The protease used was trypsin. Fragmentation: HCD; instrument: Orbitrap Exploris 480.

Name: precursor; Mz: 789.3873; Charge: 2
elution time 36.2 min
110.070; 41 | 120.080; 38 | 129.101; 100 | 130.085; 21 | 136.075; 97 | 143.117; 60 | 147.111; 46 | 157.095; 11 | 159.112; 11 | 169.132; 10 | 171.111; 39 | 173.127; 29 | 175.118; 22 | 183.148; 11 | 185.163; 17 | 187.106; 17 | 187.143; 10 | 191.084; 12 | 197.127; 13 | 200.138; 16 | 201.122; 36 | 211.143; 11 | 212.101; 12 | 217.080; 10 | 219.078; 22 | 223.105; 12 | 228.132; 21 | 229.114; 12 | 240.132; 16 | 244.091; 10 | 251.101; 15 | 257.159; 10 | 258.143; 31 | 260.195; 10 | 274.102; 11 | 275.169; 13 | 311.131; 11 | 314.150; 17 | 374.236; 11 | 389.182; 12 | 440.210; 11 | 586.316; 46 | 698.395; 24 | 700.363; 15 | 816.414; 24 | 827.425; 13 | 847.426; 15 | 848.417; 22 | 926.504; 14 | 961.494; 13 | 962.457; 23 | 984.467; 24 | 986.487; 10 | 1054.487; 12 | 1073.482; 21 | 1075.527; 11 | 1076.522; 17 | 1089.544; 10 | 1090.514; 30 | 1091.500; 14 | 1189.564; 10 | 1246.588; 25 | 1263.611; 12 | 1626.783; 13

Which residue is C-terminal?
K, lysine.

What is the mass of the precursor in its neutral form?
M = (m/z − 1.00728) × 2 = 1576.760 Da.

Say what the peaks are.
147.111 y1; 275.169 y2; 374.236 y3; 586.316 y5; 700.363 y6; 847.426 y7; 962.457 y8; 1090.514 y9; 1189.564 y10; 1246.588 y11; 219.078 b2; 389.182 b4; 129.101 y1-H2O; 130.085 y1-NH3; 257.159 y2-H2O; 258.143 y2-NH3; 1073.482 y9-NH3; 314.150 b3-H2O; 191.084 a2; 440.210 int. PDVQ; 120.080 imm(F)

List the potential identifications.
{"MSLGVQDFNPDVQK": "99%"}

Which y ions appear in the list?
y1, y2, y3, y5, y6, y7, y8, y9, y10 and y11.

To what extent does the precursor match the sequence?
The calculated m/z equals 789.3850; accordingly, the error equals +2.9 ppm.

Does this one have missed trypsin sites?
It has none.

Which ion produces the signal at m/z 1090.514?
Ion y9 is the peak at m/z 1090.514: the last 9 residues (QDFNPDVQK), charge 1+.